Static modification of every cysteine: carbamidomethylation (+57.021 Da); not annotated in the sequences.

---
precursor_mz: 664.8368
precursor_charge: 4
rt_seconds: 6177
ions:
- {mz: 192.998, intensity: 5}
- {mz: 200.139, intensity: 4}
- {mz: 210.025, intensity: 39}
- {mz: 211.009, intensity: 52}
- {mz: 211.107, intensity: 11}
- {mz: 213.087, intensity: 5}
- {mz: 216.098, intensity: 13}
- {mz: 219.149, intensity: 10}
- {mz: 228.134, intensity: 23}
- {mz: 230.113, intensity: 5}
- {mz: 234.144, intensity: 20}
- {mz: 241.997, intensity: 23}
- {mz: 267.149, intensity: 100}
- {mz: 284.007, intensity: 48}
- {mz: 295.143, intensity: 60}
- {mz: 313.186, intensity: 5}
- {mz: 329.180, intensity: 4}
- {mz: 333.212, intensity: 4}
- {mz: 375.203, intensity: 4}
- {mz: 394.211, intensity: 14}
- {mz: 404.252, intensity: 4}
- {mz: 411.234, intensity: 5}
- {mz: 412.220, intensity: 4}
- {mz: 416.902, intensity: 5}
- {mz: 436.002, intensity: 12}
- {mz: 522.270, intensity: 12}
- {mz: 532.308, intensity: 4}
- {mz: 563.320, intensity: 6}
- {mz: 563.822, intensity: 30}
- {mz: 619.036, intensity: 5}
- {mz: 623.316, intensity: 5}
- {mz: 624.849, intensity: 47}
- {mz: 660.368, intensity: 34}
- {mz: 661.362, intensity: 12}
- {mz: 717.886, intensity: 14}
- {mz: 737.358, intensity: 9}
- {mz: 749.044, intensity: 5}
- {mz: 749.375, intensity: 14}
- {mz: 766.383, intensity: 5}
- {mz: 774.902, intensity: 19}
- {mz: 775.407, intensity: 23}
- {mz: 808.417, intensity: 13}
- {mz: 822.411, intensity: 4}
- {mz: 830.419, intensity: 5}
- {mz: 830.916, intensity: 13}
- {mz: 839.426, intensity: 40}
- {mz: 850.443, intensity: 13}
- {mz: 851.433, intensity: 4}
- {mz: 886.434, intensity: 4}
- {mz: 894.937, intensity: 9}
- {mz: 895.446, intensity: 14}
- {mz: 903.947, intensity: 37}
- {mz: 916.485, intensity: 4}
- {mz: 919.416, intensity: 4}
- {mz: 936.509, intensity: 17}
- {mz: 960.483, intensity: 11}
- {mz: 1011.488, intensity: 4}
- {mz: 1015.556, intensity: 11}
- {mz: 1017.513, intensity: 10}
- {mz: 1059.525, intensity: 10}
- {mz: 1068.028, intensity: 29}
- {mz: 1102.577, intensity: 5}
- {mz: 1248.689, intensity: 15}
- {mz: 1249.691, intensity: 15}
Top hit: FFVQTNLEENDAPSKKFEQAVSK - 99%
Mods: none
Calculated mass: 2655.3180 Da
Intensity explained: 68%
Bonds covered: 17 of 22
Observed mass: 2655.318 Da
Residues whose order the peaks leave open: P13-K15, F17-E18, S22-K23
Peak annotations: 267.149: a2; 295.143: b2; 624.849: y11++; 839.426: y15++; 903.947: y16++; 660.368: y12++; 1068.028: y19++; 775.407: y14++ M+1; 228.134: int VQ; 234.144: y2; 774.902: y14++; 936.509: y8; 1249.691: y11 M+1; 1248.689: y11; 394.211: b3; 895.446: y16-H2O++ M+1; 717.886: y13++; 216.098: int TN; 830.916: y15-NH3++; 808.417: y7; 850.443: b7; 522.270: b4; 960.483: y17++; 1059.525: y19-NH3++; 1017.513: y18++; 894.937: y16-H2O++; 737.358: b6; 766.383: y14-NH3++; 416.902: y11+++; 623.316: b5; 830.419: y15-H2O++; 313.186: int PSK; 230.113: int QT; 329.180: int VQT; 532.308: y5; 333.212: y3; 200.139: int VQ-CO; 404.252: y4; 375.203: int FVQ

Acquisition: Sample: Arabidopsis thaliana. Sample conditions: strain: Col-0; material: flower buds. Peptides were produced with trypsin as the protease. The spectra were recorded on Q Exactive.